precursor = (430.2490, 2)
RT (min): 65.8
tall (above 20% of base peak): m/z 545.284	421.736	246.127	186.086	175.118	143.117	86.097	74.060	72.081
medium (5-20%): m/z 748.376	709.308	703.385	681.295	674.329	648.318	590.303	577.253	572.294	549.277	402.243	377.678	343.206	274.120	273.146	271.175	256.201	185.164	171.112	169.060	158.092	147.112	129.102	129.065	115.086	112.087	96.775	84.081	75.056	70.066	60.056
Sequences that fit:
#1 RLAAC(cam)LR (confident, 99%)
Chemical formula: C35H66N14O9S
Error: -2.7 ppm
Bond coverage: 4 of 6
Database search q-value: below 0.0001
Neutral mass: 858.483 Da
Order not fixed by the main ion series: A3-C5
Ions assigned: 175.118 [y1] | 590.303 [y5] | 703.385 [y6] | 572.294 [b5] | 158.092 [y1-NH3] | 271.175 [y2-NH3] | 421.736 [prec-NH3++] | 86.097 [imm L/I] | 112.087 [imm R-NH3]

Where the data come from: Experimental condition: organism: Synechococcus; treatment: cyanophage infection. The proteins underwent trypsin digestion. Tandem mass spectra were obtained on Q Exactive by means of HCD fragmentation.